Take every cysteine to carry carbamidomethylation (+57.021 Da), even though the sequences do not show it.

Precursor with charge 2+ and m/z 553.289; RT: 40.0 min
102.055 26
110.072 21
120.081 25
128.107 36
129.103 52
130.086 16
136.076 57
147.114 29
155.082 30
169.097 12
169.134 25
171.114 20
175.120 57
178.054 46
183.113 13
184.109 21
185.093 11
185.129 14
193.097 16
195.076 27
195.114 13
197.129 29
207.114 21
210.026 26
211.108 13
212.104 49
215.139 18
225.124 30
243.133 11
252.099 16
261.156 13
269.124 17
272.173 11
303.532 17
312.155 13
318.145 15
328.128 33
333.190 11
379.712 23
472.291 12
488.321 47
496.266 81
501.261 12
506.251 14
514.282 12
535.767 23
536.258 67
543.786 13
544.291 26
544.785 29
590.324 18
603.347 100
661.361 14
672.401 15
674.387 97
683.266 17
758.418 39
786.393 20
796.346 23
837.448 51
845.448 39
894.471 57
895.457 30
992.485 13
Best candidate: NPGYADSLIR [almost certain]
Elemental formula: C48H76N14O16 | Calculated monoisotopic mass: 1104.5564 Da | Share of listed intensity explained: 38% | Backbone bonds with an ion: 7 of 9 | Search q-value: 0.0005 | Protein: Glycoside hydrolase family 9 protein (KB449_19600, A0ABT6TK39) | Precursor neutral mass: 1104.563 Da
Assigned peaks:
* 136.076 = Imm-Y
* 175.120 = y1
* 184.109 = a2
* 195.076 = b2-NH3
* 212.104 = b2
* 252.099 = b3-NH3
* 269.124 = b3
* 318.145 = internal-PGY
* 488.321 = y4
* 496.266 = y9^2+
* 603.347 = y5
* 674.387 = y6
* 837.448 = y7
* 894.471 = y8

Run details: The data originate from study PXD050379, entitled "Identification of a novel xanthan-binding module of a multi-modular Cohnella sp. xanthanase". The sample derives from Cohnella sp. Sample conditions: strain: 56 VKM B-36720; genome: JAZDQE000000000; material: culture supernatant (secretome); extract: in-gel tryptic digest. Proteins were digested with trypsin. Instrument and fragmentation method: Q Exactive HF, HCD.